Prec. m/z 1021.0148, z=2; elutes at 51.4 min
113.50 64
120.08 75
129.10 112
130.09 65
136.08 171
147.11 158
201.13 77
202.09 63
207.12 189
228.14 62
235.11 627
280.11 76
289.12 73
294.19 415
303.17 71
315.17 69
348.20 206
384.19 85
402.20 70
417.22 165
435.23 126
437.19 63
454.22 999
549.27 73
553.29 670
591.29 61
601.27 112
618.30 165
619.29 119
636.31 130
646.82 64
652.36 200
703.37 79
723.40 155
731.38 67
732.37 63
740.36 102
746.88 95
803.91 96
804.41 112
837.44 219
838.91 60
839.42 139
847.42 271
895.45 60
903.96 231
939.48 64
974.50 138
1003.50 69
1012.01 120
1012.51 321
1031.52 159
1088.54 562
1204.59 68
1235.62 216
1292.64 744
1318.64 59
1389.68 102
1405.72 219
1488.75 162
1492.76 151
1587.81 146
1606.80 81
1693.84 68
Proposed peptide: YALSNSLGFGGHNAVVC(cam)FK
Posterior probability: 99%
Modifications: carbamidomethylation on C17 | Formula: C92H137N25O26S | Calculated mass: 2039.9887 Da | Intensity explained: 92% | Precursor neutral mass: 2040.015 Da | Residues the ladder does not order: none
Marked peaks:
113.50 64 n/a
120.08 75 imm. F
129.10 112 y1-H2O
130.09 65 y1-NH3
136.08 171 imm. Y
147.11 158 y1
201.13 77 LS internal
202.09 63 SN internal
207.12 189 a2
228.14 62 n/a
235.11 627 b2
280.11 76 n/a
289.12 73 SNS internal
294.19 415 y2
303.17 71 n/a
315.17 69 LSN internal
348.20 206 b3
384.19 85 n/a
402.20 70 LSNS internal
417.22 165 b4-H2O
435.23 126 b4
437.19 63 y3-NH3
454.22 999 y3
549.27 73 b5
553.29 670 y4
591.29 61 n/a
601.27 112 n/a
618.30 165 b6-H2O
619.29 119 b6-NH3
636.31 130 b6
646.82 64 y12^2+
652.36 200 y5
703.37 79 y13^2+
723.40 155 y6
731.38 67 b7-H2O
732.37 63 b7-NH3
740.36 102 n/a
746.88 95 y14^2+
803.91 96 y15^2+
804.41 112 y15^2+ iso1
837.44 219 y7
838.91 60 y16-NH3^2+
839.42 139 n/a
847.42 271 y16^2+
895.45 60 y17-NH3^2+
903.96 231 y17^2+
939.48 64 y18^2+
974.50 138 y8
1003.50 69 n/a
1012.01 120 parent-H2O^2+
1012.51 321 parent-NH3^2+
1031.52 159 y9
1088.54 562 y10
1204.59 68 b12
1235.62 216 y11
1292.64 744 y12
1318.64 59 b13
1389.68 102 b14
1405.72 219 y13
1488.75 162 b15
1492.76 151 y14
1587.81 146 b16
1606.80 81 y15
1693.84 68 y16

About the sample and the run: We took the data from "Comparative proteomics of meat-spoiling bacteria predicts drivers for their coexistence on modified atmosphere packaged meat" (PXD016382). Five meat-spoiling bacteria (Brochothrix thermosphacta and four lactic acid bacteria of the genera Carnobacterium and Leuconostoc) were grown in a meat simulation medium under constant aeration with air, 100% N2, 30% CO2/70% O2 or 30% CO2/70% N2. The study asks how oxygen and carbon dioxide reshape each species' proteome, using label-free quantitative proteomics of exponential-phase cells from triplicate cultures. Experimental condition: material: bacterial cells; medium: meat simulation medium; time: exponential growth phase. Protease for the digest: trypsin. Instrument used: Q Exactive HF-X. Fragmentation used: HCD.